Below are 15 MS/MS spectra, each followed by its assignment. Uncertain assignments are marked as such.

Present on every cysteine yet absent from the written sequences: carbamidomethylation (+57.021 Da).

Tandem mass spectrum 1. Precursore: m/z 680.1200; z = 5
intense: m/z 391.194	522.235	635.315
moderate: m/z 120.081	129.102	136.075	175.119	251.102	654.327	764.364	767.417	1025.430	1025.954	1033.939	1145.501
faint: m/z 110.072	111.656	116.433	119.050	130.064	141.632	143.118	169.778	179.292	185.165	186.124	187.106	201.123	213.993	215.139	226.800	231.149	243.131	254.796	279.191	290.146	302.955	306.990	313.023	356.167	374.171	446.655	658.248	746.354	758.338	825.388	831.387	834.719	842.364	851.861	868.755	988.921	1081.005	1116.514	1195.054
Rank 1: EDTEEHHLRDYFEQYGKIEVIEIMTDR via the M+1 peak (confidence 85%)
Fragment matches:
* 110.072 = imm(H)
* 120.081 = imm(F)
* 136.075 = imm(Y)
* 175.119 = y(1)
* 186.124 = int. GK
* 215.139 = int. IE-CO
* 243.131 = int. IE
* 290.146 = y(2)
* 374.171 = y(3)-NH3
* 391.194 = y(3)
* 522.235 = y(4)
* 635.315 = y(5)
* 746.354 = y(6)-H2O
* 764.364 = y(6)
* 842.364 = b(13)-H2O(2+)
* 1025.430 = b(16)(2+)

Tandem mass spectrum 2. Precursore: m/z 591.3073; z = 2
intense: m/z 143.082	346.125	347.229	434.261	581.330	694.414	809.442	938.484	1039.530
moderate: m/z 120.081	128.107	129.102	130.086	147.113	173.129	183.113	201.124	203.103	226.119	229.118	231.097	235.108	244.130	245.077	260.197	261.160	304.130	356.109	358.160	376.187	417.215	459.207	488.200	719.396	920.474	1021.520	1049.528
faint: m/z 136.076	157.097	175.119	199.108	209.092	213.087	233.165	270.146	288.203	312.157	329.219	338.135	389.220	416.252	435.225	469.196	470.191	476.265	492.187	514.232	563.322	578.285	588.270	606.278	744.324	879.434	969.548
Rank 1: [Carbamyl]-VTEDLFSSLK (confidence 99%)
Fragment matches:
* 120.081 = imm(F)
* 129.102 = y(1)-H2O
* 130.086 = y(1)-NH3
* 143.082 = b(1)
* 147.113 = y(1)
* 173.129 = int. SL-CO
* 183.113 = int. SL-H2O
* 201.124 = int. SL
* 203.103 = int. TE-CO
* 213.087 = int. TE-H2O
* 226.119 = b(2)-H2O
* 229.118 = int. DL
* 231.097 = int. TE
* 233.165 = int. LF-CO
* 235.108 = int. FS
* 244.130 = b(2)
* 245.077 = int. ED
* 260.197 = y(2)
* 261.160 = int. LF
* 329.219 = y(3)-H2O
* 346.125 = int. TED
* 347.229 = y(3)
* 358.160 = int. EDL
* 376.187 = int. DLF
* 416.252 = y(4)-H2O
* 434.261 = y(4)
* 435.225 = int. LFSS
* 459.207 = int. TEDL
* 470.191 = b(4)-H2O
* 488.200 = b(4)
* 563.322 = y(5)-H2O
* 581.330 = y(5)
* 694.414 = y(6)
* 809.442 = y(7)
* 920.474 = y(8)-H2O
* 938.484 = y(8)
* 1021.520 = y(9)-H2O
* 1039.530 = y(9)

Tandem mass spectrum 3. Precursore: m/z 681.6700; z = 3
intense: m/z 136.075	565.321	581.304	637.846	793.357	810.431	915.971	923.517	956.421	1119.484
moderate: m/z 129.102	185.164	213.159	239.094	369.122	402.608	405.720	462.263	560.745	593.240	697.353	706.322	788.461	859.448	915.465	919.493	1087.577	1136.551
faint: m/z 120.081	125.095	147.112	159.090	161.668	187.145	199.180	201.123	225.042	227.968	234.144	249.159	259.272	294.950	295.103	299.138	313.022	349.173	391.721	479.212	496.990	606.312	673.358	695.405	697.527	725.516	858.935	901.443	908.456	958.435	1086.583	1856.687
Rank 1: DLKPENLLYYSLDEDSK via the M+1 peak (confidence 90%)
Fragment matches:
* 129.102 = y(1)-H2O
* 136.075 = imm(Y)
* 147.112 = y(1)
* 201.123 = a(2)
* 234.144 = y(2)
* 349.173 = y(3)
* 405.720 = b(7)(2+)
* 462.263 = b(8)(2+)
* 479.212 = int. YSLD
* 593.240 = y(5)
* 697.353 = b(6)
* 706.322 = y(6)
* 793.357 = y(7)
* 810.431 = b(7)
* 923.517 = b(8)
* 956.421 = y(8)
* 1086.583 = b(9)
* 1087.577 = b(9)+i
* 1119.484 = y(9)

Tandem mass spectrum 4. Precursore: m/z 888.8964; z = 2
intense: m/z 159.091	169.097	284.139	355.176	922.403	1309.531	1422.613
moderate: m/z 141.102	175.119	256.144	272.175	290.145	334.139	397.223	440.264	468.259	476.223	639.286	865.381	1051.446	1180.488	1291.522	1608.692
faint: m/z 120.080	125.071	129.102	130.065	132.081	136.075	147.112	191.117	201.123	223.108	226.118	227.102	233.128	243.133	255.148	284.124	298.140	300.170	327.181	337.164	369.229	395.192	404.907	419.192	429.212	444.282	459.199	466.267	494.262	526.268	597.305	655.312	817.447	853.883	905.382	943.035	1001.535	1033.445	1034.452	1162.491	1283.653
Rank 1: APWIEQ[Deamidated]EGPEYWDR (confidence 99%)
Fragment matches:
* 136.075 = imm(Y)
* 141.102 = a(2)
* 159.091 = imm(W)
* 169.097 = b(2)
* 175.119 = y(1)
* 227.102 = int. PE
* 243.133 = int. IE
* 256.144 = int. PW-CO
* 272.175 = int. WI-CO
* 284.124 = int. EGP
* 284.139 = int. PW
* 290.145 = y(2)
* 300.170 = int. WI
* 327.181 = a(3)
* 337.164 = b(3)-H2O
* 355.176 = b(3)
* 397.223 = int. PWI
* 429.212 = int. WIE
* 440.264 = a(4)
* 459.199 = y(3)-NH3
* 468.259 = b(4)
* 476.223 = y(3)
* 526.268 = int. PWIE
* 597.305 = b(5)
* 639.286 = y(4)
* 655.312 = int. PWIEQ[Deamidated]
* 865.381 = y(6)
* 905.382 = y(7)-NH3
* 922.403 = y(7)
* 1051.446 = y(8)
* 1180.488 = y(9)
* 1291.522 = y(10)-H2O
* 1309.531 = y(10)
* 1422.613 = y(11)
* 1608.692 = y(12)

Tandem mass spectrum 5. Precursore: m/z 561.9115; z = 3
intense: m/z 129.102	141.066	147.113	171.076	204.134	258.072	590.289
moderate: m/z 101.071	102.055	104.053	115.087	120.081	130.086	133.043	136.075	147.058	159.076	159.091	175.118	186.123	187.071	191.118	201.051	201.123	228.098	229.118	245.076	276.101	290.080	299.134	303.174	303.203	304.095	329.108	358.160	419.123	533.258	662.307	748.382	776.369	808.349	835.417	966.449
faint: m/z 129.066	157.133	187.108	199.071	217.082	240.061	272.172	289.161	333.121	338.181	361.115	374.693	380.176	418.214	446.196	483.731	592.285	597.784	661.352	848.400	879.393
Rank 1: [Carbamyl]-ADMEDLMSSKDDVGK (confidence 99%)
Fragment matches:
* 102.055 = imm(E)
* 104.053 = imm(M)
* 129.102 = y(1)-H2O
* 130.086 = y(1)-NH3
* 147.113 = y(1)
* 186.123 = y(2)-H2O
* 187.108 = y(2)-NH3
* 204.134 = y(2)
* 303.203 = y(3)
* 333.121 = a(3)
* 358.160 = int. EDL
* 361.115 = b(3)
* 374.693 = y(7)(2+)
* 418.214 = y(8)(2+)
* 483.731 = y(9)(2+)
* 533.258 = y(5)
* 597.784 = y(11)(2+)
* 661.352 = y(6)
* 662.307 = y(12)(2+)
* 748.382 = y(7)
* 835.417 = y(8)
* 966.449 = y(9)

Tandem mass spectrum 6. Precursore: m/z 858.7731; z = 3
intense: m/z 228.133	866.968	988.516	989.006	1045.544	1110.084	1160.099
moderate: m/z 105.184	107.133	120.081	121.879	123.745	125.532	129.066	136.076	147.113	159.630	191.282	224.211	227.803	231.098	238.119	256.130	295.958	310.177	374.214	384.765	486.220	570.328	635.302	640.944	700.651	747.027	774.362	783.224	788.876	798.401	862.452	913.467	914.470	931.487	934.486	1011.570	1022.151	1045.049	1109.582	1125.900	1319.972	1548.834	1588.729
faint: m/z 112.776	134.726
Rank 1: [Acetyl]-NVTELNEPLSNEERNLLSVAYK (confidence 90%)
Fragment matches:
* 129.066 = a(1)
* 136.076 = imm(Y)
* 147.113 = y(1)
* 228.133 = a(2)
* 231.098 = int. TE
* 238.119 = b(2)-H2O
* 256.130 = b(2)
* 310.177 = y(2)
* 486.220 = b(4)
* 866.968 = y(15)(2+)
* 931.487 = y(16)(2+)
* 988.516 = y(17)(2+)
* 1045.049 = y(18)(2+)
* 1045.544 = y(18)(2+)+i
* 1109.582 = y(19)(2+)
* 1110.084 = y(19)(2+)+i
* 1160.099 = y(20)(2+)

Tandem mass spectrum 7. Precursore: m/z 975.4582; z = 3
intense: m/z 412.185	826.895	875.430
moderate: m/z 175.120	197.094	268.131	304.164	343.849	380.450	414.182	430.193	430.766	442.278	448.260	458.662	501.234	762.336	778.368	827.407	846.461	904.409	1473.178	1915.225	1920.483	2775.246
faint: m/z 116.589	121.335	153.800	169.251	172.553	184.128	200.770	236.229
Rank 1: [Acetyl]-ATASGASDLSGSGAPPPGVGAQAAAAAEEEER (confidence 90%)
Fragment matches:
* 175.120 = y(1)
* 197.094 = b(2)-H2O
* 268.131 = b(3)-H2O
* 304.164 = y(2)
* 412.185 = b(5)-H2O
* 430.193 = b(5)
* 448.260 = int. PPPGV
* 501.234 = b(6)
* 762.336 = y(6)
* 778.368 = y(16)(2+)
* 826.895 = y(17)(2+)
* 875.430 = y(18)(2+)
* 904.409 = y(8)

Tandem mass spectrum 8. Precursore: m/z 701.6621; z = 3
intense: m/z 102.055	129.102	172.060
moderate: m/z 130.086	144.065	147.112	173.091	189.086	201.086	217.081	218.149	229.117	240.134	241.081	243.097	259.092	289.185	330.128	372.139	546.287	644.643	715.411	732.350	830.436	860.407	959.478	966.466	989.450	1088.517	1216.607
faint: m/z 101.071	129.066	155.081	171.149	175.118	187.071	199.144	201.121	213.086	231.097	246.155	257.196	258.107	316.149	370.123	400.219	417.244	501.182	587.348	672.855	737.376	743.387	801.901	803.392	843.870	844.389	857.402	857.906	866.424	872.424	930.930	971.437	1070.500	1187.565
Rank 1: [Acetyl]-EAEEEEKKVEGAGEEQAAK (confidence 99%)
Fragment matches:
* 101.071 = imm(Q)
* 102.055 = imm(E)
* 129.066 = int. GA
* 129.102 = y(1)-H2O
* 130.086 = y(1)-NH3
* 144.065 = a(1)
* 147.112 = y(1)
* 172.060 = b(1)
* 173.091 = int. AE-CO
* 187.071 = int. EG
* 201.086 = int. AE
* 201.121 = y(2)-NH3
* 218.149 = y(2)
* 229.117 = int. VE
* 231.097 = int. EE-CO
* 241.081 = int. EE-H2O
* 243.097 = b(2)
* 257.196 = int. KK
* 258.107 = int. EQ
* 259.092 = int. EE
* 289.185 = y(3)
* 330.128 = int. AEE
* 372.139 = b(3)
* 400.219 = y(4)-NH3
* 417.244 = y(4)
* 501.182 = b(4)
* 546.287 = y(5)
* 644.643 = y(18)(3+)
* 672.855 = y(13)(2+)
* 732.350 = y(7)
* 737.376 = y(14)(2+)
* 801.901 = y(15)(2+)
* 803.392 = y(8)
* 843.870 = b(15)(2+)
* 857.906 = y(16)-NH3(2+)
* 860.407 = y(9)
* 866.424 = y(16)(2+)
* 966.466 = y(18)(2+)
* 971.437 = y(10)-H2O
* 989.450 = y(10)
* 1070.500 = y(11)-H2O
* 1088.517 = y(11)
* 1216.607 = y(12)

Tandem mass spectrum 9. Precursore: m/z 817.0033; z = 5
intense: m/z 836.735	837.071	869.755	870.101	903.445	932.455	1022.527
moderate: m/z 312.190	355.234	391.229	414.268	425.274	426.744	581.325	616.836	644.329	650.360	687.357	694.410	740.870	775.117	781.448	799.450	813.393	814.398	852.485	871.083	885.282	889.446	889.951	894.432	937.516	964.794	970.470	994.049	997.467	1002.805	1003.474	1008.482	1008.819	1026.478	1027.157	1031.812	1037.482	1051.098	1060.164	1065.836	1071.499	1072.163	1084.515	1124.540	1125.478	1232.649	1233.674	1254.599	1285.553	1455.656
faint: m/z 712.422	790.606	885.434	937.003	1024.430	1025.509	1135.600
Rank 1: TPLLSSLSATSNNSTVACIDRN[Deamidated]GLQSCPIKEDSFLQR (confidence 85%)
Fragment matches:
* 312.190 = b(3)
* 425.274 = b(4)
* 581.325 = b(6)-H2O
* 616.836 = y(10)(2+)
* 650.360 = y(5)
* 694.410 = b(7)-H2O
* 712.422 = b(7)
* 781.448 = b(8)-H2O
* 799.450 = b(8)
* 813.393 = prec-H2O(5+)
* 836.735 = y(21)(3+)
* 837.071 = y(21)(3+)+i
* 852.485 = b(9)-H2O
* 869.755 = y(22)(3+)
* 889.446 = y(15)(2+)
* 889.951 = y(15)(2+)+i
* 894.432 = y(7)
* 903.445 = y(23)(3+)
* 932.455 = y(24)(3+)
* 970.470 = y(25)(3+)
* 1008.482 = y(26)(3+)
* 1008.819 = y(26)(3+)+i
* 1022.527 = y(8)
* 1037.482 = y(27)(3+)
* 1135.600 = y(9)
* 1232.649 = y(10)
* 1254.599 = y(21)(2+)

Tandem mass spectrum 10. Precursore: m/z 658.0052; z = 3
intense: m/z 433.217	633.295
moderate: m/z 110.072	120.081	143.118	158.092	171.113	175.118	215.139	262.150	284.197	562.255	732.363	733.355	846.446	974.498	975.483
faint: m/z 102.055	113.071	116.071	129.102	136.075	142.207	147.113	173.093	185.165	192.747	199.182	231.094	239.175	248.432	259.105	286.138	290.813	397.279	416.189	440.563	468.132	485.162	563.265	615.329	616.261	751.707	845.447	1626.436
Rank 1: AVILQGSN[Deamidated]DVELVAEGNSR (confidence 60%); alternatively AVILQ[Deamidated]GSNDVELVAEGNSR (confidence 35%)
The fragments leave the site open.
Fragment matches for the leading candidate:
* 102.055 = imm(E)
* 143.118 = a(2)
* 158.092 = y(1)-NH3
* 171.113 = b(2)
* 175.118 = y(1)
* 259.105 = int. GNS
* 262.150 = y(2)
* 284.197 = b(3)
* 397.279 = b(4)
* 416.189 = y(4)-NH3
* 433.217 = y(4)
* 562.255 = y(5)
* 633.295 = y(6)
* 732.363 = y(7)
* 845.447 = y(8)
* 974.498 = y(9)

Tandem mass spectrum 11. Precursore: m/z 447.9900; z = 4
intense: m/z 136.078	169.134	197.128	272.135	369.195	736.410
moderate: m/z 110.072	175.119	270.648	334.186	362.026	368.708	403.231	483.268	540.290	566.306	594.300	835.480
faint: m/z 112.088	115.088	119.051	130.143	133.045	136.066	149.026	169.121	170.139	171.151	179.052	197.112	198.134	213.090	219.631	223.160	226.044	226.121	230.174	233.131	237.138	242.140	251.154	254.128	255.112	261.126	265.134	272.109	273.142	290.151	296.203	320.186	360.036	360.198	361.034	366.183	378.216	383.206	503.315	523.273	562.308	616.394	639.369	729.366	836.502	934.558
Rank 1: RDPPQYPVVPVHLDR via the M+1 peak (confidence 85%); alternatively RDPPQ[Deamidated]YPVVPVHLDR (confidence 5%)
The 1 Da shift has two readings: isotope or deamidation.
Fragment matches for the leading candidate:
* 110.072 = imm(H)
* 112.088 = imm(R-NH3)
* 136.078 = imm(Y)
* 169.134 = int. PV-CO
* 170.139 = int. PV-CO+i
* 175.119 = y(1)
* 197.128 = int. PV
* 198.134 = int. PV+i
* 226.121 = int. PQ
* 254.128 = b(2)-H2O
* 255.112 = b(2)-NH3
* 270.648 = y(4)(2+)
* 272.135 = b(2)
* 290.151 = y(2)
* 320.186 = y(5)(2+)
* 334.186 = int. PVH
* 360.198 = y(6)-NH3(2+)
* 368.708 = y(6)(2+)
* 403.231 = y(3)
* 540.290 = y(4)
* 566.306 = b(10)-H2O(2+)
* 594.300 = b(5)
* 736.410 = y(6)
* 835.480 = y(7)
* 934.558 = y(8)

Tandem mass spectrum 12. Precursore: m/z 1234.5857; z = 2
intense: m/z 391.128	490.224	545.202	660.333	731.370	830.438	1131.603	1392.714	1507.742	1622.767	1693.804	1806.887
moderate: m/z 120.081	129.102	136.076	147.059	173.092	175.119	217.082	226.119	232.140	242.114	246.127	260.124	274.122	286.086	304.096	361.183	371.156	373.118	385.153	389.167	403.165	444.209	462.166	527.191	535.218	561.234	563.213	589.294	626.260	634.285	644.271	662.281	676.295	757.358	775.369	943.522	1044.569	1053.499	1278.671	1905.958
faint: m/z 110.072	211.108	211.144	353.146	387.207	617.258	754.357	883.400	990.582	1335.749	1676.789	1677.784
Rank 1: [Carbamyl]-TASEMVLADDNFSTIVAAVEEGR (confidence 99%)
Fragment matches:
* 120.081 = imm(F)
* 175.119 = y(1)
* 217.082 = int. SE
* 232.140 = y(2)
* 361.183 = y(3)
* 490.224 = y(4)
* 535.218 = a(5)
* 545.202 = b(5)-H2O
* 563.213 = b(5)
* 589.294 = y(5)
* 634.285 = a(6)
* 644.271 = b(6)-H2O
* 660.333 = y(6)
* 662.281 = b(6)
* 731.370 = y(7)
* 757.358 = b(7)-H2O
* 775.369 = b(7)
* 830.438 = y(8)
* 943.522 = y(9)
* 1044.569 = y(10)
* 1131.603 = y(11)
* 1278.671 = y(12)
* 1392.714 = y(13)
* 1507.742 = y(14)
* 1622.767 = y(15)
* 1676.789 = y(16)-NH3
* 1677.784 = y(16)-NH3+i
* 1693.804 = y(16)
* 1806.887 = y(17)
* 1905.958 = y(18)

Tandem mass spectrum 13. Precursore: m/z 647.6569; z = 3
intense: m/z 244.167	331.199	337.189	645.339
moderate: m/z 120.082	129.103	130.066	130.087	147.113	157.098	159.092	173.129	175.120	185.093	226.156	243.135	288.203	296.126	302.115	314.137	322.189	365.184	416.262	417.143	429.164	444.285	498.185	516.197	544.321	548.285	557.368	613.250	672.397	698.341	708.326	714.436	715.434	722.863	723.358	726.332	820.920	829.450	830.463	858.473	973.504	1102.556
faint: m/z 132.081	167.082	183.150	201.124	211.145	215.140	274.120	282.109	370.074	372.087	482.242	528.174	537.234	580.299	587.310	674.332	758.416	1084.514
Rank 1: PSEDSPLLEDWDIISPK (confidence 99%)
Fragment matches:
* 129.103 = y(1)-H2O
* 130.087 = y(1)-NH3
* 147.113 = y(1)
* 157.098 = a(2)
* 159.092 = imm(W)
* 167.082 = b(2)-H2O
* 173.129 = int. IS-CO
* 183.150 = int. PL-CO
* 185.093 = b(2)
* 201.124 = int. IS
* 211.145 = int. PL
* 215.140 = int. LE-CO
* 226.156 = y(2)-H2O
* 243.135 = int. LE
* 244.167 = y(2)
* 274.120 = int. DW-CO
* 296.126 = b(3)-H2O
* 302.115 = int. DW
* 314.137 = b(3)
* 331.199 = y(3)
* 417.143 = int. DWD
* 429.164 = b(4)
* 444.285 = y(4)
* 498.185 = b(5)-H2O
* 516.197 = b(5)
* 557.368 = y(5)
* 613.250 = b(6)
* 672.397 = y(6)
* 698.341 = a(7)
* 708.326 = b(7)-H2O
* 726.332 = b(7)
* 858.473 = y(7)
* 973.504 = y(8)
* 1102.556 = y(9)

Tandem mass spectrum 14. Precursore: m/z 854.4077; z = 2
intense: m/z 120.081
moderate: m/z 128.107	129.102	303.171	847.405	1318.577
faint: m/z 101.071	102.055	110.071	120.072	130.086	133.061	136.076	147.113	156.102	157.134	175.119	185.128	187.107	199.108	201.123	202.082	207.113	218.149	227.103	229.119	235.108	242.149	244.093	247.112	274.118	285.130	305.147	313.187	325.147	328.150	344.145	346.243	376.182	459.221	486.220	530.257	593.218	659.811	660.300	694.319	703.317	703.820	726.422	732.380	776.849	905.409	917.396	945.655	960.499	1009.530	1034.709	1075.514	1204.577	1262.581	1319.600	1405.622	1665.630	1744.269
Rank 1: [Acetyl]-IFSGGEDLDQEEKAK (confidence 99%)
Fragment matches:
* 101.071 = imm(Q)
* 102.055 = imm(E)
* 120.081 = imm(F)
* 128.107 = a(1)
* 129.102 = y(1)-H2O
* 130.086 = y(1)-NH3
* 147.113 = y(1)
* 156.102 = b(1)
* 201.123 = y(2)-NH3
* 202.082 = int. SGG
* 207.113 = int. FS-CO
* 218.149 = y(2)
* 229.119 = int. DL
* 235.108 = int. FS
* 244.093 = int. DQ
* 303.171 = b(2)
* 344.145 = int. DLD
* 346.243 = y(3)
* 486.220 = int. LDQE
* 659.811 = y(12)(2+)
* 694.319 = y(13)-H2O(2+)
* 703.317 = y(13)(2+)
* 703.820 = y(13)(2+)+i
* 732.380 = y(6)
* 776.849 = y(14)(2+)
* 847.405 = y(7)
* 960.499 = y(8)
* 1075.514 = y(9)
* 1204.577 = y(10)
* 1405.622 = y(13)

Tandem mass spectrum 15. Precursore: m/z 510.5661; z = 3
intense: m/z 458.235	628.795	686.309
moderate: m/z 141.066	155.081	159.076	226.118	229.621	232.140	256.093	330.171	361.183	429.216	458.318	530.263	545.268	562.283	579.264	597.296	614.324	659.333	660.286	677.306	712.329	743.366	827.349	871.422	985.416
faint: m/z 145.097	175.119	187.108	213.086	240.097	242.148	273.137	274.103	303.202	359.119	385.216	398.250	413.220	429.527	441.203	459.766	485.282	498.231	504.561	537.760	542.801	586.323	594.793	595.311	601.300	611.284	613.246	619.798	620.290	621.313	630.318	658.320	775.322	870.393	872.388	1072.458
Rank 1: GTDVREPDDSPQ[Deamidated]GR (confidence 99%)
Fragment matches:
* 141.066 = b(2)-H2O
* 159.076 = b(2)
* 175.119 = y(1)
* 213.086 = int. PD
* 229.621 = y(4)(2+)
* 232.140 = y(2)
* 256.093 = b(3)-H2O
* 273.137 = y(5)(2+)
* 274.103 = b(3)
* 361.183 = y(3)
* 385.216 = int. VRE
* 458.235 = y(4)
* 498.231 = int. REPD
* 504.561 = prec-H2O(3+)
* 545.268 = y(5)
* 579.264 = y(10)(2+)
* 628.795 = y(11)(2+)
* 630.318 = a(6)
* 658.320 = b(6)
* 677.306 = y(12)-H2O(2+)
* 686.309 = y(12)(2+)
* 775.322 = y(7)
* 870.393 = b(8)
* 985.416 = b(9)
* 1072.458 = b(10)

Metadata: The sample was taken from Homo sapiens. Protein digestion was performed with trypsin. Fragmentation: HCD.